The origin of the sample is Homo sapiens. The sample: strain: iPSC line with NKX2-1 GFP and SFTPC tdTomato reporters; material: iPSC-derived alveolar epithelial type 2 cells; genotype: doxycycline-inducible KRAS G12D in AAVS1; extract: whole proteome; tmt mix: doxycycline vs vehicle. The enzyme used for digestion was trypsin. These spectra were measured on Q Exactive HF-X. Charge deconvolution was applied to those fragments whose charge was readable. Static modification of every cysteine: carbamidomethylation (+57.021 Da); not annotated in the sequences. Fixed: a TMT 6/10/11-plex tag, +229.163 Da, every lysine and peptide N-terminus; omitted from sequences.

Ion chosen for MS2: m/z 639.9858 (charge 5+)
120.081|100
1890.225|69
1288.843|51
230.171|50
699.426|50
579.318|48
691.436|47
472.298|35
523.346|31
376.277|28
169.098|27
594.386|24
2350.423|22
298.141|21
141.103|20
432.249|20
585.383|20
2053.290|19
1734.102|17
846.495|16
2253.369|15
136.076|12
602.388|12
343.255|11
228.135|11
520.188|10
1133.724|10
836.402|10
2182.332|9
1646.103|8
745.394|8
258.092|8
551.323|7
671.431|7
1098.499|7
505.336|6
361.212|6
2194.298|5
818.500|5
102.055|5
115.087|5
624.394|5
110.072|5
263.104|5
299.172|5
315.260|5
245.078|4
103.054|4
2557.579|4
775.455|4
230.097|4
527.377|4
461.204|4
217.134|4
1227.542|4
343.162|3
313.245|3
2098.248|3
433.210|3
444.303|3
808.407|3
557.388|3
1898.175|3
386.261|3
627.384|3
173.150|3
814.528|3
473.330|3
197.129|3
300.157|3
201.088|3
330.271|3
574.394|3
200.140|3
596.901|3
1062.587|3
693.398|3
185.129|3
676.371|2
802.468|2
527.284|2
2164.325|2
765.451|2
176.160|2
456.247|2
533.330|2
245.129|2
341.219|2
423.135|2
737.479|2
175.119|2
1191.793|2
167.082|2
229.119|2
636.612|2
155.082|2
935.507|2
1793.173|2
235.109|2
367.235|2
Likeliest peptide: IEINFPAEYPFKPPKITFK
Match probability: 0.99
PTMs: only the fixed ones; Chemical formula: C145[13C]16H247N27[15N]4O35; Explained intensity: 66%; Source protein: Ubiquitin-conjugating enzyme E2 L3 (UBE2L3, P68036); Position in protein: 53-71; Organism: Homo sapiens; Observed mass: 3194.893 Da; Residues the ladder does not order: P14-K15
Peak annotations: 102.055 -> immonium E | 120.081 -> immonium F | 136.076 -> immonium Y | 141.103 -> int. PA-CO | 169.098 -> int. PA | 200.140 -> int. IN-CO | 201.088 -> int. AE | 217.134 -> int. FP-CO | 228.135 -> int. IN | 230.171 -> cleaved tag | 245.129 -> int. FP | 298.141 -> int. PAE | 315.260 -> a1 | 343.255 -> b1 | 376.277 -> y1 | 444.303 -> a2 | 461.204 -> int. PAEY | 472.298 -> b2 | 505.336 -> y2-H2O | 523.346 -> y2 | 557.388 -> a3 | 585.383 -> b3 | 602.388 -> int. PFK | 624.394 -> y3 | 671.431 -> a4 | 699.426 -> b4 | 737.479 -> y4 | 765.451 -> int. YPFK | 818.500 -> a5 | 846.495 -> b5 | 1191.793 -> y6 | 1288.843 -> y7 | 1646.103 -> y8 | 1793.173 -> y9 | 1890.225 -> y10 | 2053.290 -> y11 | 2164.325 -> y12-H2O | 2182.332 -> y12 | 2253.369 -> y13 | 2350.423 -> y14